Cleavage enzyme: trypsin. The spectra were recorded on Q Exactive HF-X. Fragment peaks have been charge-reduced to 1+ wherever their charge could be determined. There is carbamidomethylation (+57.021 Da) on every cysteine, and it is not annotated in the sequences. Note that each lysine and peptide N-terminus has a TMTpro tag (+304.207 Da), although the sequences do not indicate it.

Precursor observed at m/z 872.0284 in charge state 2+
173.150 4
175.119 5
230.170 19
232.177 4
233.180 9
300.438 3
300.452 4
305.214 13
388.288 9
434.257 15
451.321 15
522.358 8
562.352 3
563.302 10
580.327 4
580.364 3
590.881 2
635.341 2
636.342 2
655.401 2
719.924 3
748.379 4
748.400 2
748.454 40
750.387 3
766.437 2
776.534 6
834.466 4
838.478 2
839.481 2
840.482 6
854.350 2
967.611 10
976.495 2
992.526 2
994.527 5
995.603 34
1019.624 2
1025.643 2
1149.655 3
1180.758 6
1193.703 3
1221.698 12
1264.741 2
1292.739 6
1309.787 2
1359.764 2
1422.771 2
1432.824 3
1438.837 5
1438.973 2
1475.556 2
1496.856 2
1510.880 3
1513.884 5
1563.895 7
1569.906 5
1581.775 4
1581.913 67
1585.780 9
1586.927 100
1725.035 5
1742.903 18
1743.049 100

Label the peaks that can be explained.
- whole tag, 305.214
- b1, 434.257
- y1, 451.321
- y2, 522.358
- b2, 563.302
- y5^2+, 590.881
- y6^2+, 655.401
- y4, 748.454
- a3, 967.611
- b3, 995.603
- y5, 1180.758
- a5, 1193.703
- b5, 1221.698
- a6, 1264.741
- b6, 1292.739
- precursor, 1743.049

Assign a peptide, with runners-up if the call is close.
  EEKPEAK, probability 0.90